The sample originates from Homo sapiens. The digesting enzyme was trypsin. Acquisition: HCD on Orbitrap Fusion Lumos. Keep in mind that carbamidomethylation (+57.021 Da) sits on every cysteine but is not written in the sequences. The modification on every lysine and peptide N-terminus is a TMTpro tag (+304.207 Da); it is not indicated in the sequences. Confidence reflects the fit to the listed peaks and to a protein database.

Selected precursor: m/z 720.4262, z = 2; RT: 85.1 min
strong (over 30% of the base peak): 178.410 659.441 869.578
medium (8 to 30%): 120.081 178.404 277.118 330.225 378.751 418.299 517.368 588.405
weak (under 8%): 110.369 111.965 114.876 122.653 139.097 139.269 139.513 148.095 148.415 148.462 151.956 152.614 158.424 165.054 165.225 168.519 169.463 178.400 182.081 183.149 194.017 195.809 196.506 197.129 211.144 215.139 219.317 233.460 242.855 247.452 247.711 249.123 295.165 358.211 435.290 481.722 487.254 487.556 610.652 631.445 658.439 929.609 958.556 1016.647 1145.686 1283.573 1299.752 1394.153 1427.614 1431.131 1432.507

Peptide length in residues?
10 residues long.

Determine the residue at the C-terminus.
Tyrosine, written Y.

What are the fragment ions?
| m/z | ion |
|---|---|
| 182.081 | y1 +Y |
| 295.165 | y2 +L |
| 418.299 | b1 +L |
| 517.368 | b2 +V |
| 588.405 | b3 +A |
| 659.441 | b4 +A |
| 869.578 | b6 +PL |
| 1016.647 | b7 +F |
| 1145.686 | b8 +E |
| 631.445 | a4 |
| 183.149 | int PL-CO |
| 211.144 | int PL |
| 249.123 | int FE-CO |
| 277.118 | int FE |
| 358.211 | int PLF |
| 487.254 | int PLFE |
| 120.081 | imm. F |

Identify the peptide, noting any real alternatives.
{"LVAAPLFELY": "99%"}

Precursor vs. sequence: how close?
We calculate m/z 720.4271, so the error is -1.2 ppm.